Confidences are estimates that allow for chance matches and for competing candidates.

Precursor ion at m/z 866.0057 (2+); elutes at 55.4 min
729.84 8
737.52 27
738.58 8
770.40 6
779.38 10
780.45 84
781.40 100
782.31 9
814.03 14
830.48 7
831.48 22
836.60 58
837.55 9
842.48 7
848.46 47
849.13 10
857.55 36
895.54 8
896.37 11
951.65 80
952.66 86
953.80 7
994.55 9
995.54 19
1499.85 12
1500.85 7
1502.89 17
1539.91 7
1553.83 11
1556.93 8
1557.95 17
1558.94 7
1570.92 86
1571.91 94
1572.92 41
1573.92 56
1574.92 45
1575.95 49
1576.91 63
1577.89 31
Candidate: [TMTpro]-K[TMTpro]VDASFGGSVR (0.99)
Calculated monoisotopic mass: 1729.9972 Da | Cleavages seen: 4 of 10 | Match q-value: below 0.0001 | Organism: Streptomyces formicae | Precursor neutral mass: 1729.997 Da
Labelled peaks:
729.84 8 ?
737.52 27 b1+
738.58 8 b1+ isotope
770.40 6 ?
779.38 10 ?
780.45 84 y8+
781.40 100 ?
782.31 9 ?
814.03 14 ?
830.48 7 ?
831.48 22 ?
836.60 58 b2+
837.55 9 b2+ isotope
842.48 7 ?
848.46 47 ?
849.13 10 ?
857.55 36 ?
895.54 8 y9+
896.37 11 ?
951.65 80 b3+
952.66 86 ?
953.80 7 ?
994.55 9 y10+
995.54 19 ?
1499.85 12 ?
1500.85 7 ?
1502.89 17 ?
1539.91 7 b10-NH3+
1553.83 11 ?
1556.93 8 b10+
1557.95 17 ?
1558.94 7 ?
1570.92 86 ?
1571.91 94 ?
1572.92 41 ?
1573.92 56 ?
1574.92 45 ?
1575.95 49 ?
1576.91 63 ?
1577.89 31 ?

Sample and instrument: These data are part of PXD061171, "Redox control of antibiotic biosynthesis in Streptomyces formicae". The biological source of the sample is Streptomyces formicae. The sample: material: whole-cell biomass; medium: SFM agar; time: 5 days growth. Enzyme used for proteolysis: trypsin. Instrument = Orbitrap Eclipse; fragmentation = CID. Fragment m/z values are accurate only to about 0.5.